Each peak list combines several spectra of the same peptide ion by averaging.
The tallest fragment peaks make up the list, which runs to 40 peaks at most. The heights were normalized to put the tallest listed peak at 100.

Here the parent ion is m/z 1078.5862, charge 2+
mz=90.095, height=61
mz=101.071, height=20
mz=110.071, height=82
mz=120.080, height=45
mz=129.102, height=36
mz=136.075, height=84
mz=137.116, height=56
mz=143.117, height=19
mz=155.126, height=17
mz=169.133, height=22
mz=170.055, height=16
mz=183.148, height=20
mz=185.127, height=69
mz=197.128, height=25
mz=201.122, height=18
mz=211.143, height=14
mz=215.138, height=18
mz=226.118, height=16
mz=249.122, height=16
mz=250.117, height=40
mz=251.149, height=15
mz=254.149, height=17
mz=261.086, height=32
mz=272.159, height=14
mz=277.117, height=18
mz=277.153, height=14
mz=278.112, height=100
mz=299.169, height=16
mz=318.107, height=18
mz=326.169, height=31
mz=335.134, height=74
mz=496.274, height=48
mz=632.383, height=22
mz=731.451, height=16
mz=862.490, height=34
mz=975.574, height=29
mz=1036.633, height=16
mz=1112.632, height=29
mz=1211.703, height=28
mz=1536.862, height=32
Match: NYGITAPIDVHLMVK(+8)PVDR(+10)
How sure: 99%
Mods: a heavy SILAC label on K15 and a heavy SILAC label on R19 | Calculated monoisotopic mass: 2155.1579 Da | Explained intensity: 70% | Order not fixed by the main ion series: N1-Y2, I4-A6, P7-D9, P16-D18
Annotated peaks: 110.07: imm(H), 136.08: imm(Y), 169.13: internal PV-CO, 183.15: internal PI-CO, 185.13: y1, 197.13: internal PV, 211.14: internal PI, 215.14: internal IT, 250.12: a2, 251.15: internal HL, 254.15: internal GIT-H2O, 261.09: b2-NH3, 272.16: internal GIT, 278.11: b2, 318.11: b3-NH3, 326.17: internal PID, 335.13: b3, 496.27: y4, 632.38: y5, 731.45: y6, 862.49: y7, 975.57: y8, 1112.63: y9, 1211.70: y10, 1536.86: y13

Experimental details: Sampled organism(s): Escherichia coli. Fragmentation technique: HCD.